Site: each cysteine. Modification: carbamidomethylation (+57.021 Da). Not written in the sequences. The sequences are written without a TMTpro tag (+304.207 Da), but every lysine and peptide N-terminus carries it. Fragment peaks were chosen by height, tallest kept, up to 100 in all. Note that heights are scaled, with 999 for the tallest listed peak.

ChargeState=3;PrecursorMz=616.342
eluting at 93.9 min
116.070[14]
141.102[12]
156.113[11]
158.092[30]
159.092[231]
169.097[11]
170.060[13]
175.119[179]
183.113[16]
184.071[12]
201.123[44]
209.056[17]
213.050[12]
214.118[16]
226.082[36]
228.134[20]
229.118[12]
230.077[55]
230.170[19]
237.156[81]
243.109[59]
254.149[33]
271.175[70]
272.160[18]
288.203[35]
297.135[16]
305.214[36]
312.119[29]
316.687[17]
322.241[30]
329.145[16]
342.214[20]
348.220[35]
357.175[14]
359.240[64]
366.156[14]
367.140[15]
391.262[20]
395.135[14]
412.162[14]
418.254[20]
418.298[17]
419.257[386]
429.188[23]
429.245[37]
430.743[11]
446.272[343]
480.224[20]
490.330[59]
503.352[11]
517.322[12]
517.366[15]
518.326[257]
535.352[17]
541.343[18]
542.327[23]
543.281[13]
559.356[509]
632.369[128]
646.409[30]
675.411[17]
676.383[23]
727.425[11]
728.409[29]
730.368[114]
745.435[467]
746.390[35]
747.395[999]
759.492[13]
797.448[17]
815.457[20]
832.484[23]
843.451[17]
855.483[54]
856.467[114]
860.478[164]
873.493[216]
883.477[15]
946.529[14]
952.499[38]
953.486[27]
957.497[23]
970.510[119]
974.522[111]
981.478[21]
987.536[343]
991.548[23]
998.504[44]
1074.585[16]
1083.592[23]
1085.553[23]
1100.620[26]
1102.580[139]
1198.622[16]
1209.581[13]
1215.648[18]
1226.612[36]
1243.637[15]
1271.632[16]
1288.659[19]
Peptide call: NVNDLNQWLSALR (confidence 0.99)
PTMs: only the fixed ones
Explained intensity: 86%
Backbone bonds with an ion: 12 of 12
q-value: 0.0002
Protein: RAS protein activator like 1 (Rasal1, D3ZHY9)
Location: 656-668
Species: Rattus norvegicus
Labelled peaks:
y1-17	158.092
imm W	159.092
y1	175.119
internal LS-18	183.113
internal LS	201.123
internal VN	214.118
internal LN	228.134
internal DL	229.118
internal ND	230.077
internal NQ	243.109
internal LSA-18	254.149
y2-17	271.175
internal LSA	272.160
y2	288.203
whole tag	305.214
internal VND	329.145
y3-17	342.214
y3	359.240
a1	391.262
b1	419.257
internal NQW	429.188
y4-17	429.245
y4	446.272
a2	490.330
b2	518.326
y5-18	541.343
y5-17	542.327
y5	559.356
b3	632.369
y6-18	727.425
y6-17	728.409
b4-17	730.368
y6	745.435
b4	747.395
a5	832.484
b5-17	843.451
y7-18	855.483
y7-17	856.467
b5	860.478
y7	873.493
a6	946.529
b6-17	957.497
y8-17	970.510
b6	974.522
y8	987.536
a7	1074.585
y9-17	1083.592
b7-17	1085.553
y9	1100.620
b7	1102.580
y10-17	1198.622
y10	1215.648
b8-17	1271.632
b8	1288.659

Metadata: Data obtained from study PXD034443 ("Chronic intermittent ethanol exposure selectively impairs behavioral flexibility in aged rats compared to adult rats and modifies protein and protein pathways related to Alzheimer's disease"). Origin (species): Rattus norvegicus. Recorded for this sample: material: hippocampus; time: young adult (8 weeks old at start); tmt mix: ethanol gavage and water gavage rats; fraction: 14. The enzyme used for digestion was trypsin. Instrument: Q Exactive HF.